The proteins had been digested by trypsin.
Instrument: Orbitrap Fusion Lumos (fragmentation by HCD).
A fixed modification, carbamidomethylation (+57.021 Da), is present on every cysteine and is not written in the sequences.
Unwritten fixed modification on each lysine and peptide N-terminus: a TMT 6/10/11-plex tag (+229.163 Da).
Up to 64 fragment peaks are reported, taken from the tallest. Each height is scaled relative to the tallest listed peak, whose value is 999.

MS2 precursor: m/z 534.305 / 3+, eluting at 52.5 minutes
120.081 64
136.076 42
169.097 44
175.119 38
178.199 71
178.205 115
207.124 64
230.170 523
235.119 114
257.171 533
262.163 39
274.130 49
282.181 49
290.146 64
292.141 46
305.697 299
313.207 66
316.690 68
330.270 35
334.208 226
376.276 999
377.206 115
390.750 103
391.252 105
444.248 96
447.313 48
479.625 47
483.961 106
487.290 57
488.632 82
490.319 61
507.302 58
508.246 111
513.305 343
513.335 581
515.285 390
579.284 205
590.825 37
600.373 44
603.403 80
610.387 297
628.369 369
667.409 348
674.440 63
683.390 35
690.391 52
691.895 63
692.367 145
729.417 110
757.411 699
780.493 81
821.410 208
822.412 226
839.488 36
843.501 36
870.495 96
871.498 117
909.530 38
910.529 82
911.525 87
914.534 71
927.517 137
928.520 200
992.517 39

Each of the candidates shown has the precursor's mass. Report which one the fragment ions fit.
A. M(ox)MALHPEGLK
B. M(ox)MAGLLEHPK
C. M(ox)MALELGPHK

Option: C; peptide: M(ox)MALELGPHK.

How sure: 95%
Matched peaks:
* 207.124 = PH-28 internal
* 230.170 = cleaved tag
* 235.119 = PH internal
* 257.171 = y2^2+
* 292.141 = GPH internal
* 305.697 = y3^2+
* 334.208 = y4^2+
* 376.276 = y1
* 377.206 = b1
* 390.750 = y5^2+
* 391.252 = y5^2+ isotope
* 444.248 = b2-64
* 508.246 = b2
* 513.335 = y2
* 515.285 = b3-64
* 579.284 = b3
* 610.387 = y3
* 628.369 = b4-64
* 667.409 = y4
* 692.367 = b4
* 757.411 = b5-64
* 780.493 = y5
* 821.410 = b5
* 870.495 = b6-64
* 909.530 = y6
* 927.517 = b7-64